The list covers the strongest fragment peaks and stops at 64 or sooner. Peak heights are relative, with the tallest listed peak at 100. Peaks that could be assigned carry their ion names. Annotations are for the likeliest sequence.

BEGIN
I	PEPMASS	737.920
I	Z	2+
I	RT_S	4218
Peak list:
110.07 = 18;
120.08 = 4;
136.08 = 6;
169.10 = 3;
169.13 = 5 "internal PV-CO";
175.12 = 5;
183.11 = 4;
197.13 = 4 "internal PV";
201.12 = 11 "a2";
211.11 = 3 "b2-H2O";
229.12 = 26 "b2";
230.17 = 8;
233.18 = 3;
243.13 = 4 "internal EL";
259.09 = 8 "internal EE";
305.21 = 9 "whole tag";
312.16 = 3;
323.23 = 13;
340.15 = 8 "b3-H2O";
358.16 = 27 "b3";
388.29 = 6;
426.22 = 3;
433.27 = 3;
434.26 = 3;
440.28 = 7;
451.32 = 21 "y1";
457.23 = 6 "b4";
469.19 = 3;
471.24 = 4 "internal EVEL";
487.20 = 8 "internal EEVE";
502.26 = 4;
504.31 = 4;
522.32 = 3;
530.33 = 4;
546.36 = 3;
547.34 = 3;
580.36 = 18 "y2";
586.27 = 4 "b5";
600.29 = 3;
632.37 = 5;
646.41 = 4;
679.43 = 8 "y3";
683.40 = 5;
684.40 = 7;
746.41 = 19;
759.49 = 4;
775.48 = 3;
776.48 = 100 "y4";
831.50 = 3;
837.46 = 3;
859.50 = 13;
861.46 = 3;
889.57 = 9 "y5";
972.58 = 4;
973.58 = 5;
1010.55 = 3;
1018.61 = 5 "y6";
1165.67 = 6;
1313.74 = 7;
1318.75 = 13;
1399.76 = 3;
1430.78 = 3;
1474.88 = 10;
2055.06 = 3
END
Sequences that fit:
1) VEEVELPVEK[TMTpro]: confident
Modified residues: a TMTpro tag on K10
Chemical formula: C60[13C]7H112N12[15N]2O22
Monoisotopic mass: 1473.8251 Da
Bonds covered: 8 of 9
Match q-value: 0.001
Neutral mass: 1473.825 Da

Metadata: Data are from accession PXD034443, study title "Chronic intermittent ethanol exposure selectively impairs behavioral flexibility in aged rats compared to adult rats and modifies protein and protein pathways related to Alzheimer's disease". Sample origin: Rattus norvegicus. Experimental condition: material: hippocampus; time: young adult (8 weeks old at start); tmt mix: ethanol gavage and water gavage rats; fraction: 5. The protease used was trypsin. The peptides were measured on Q Exactive HF.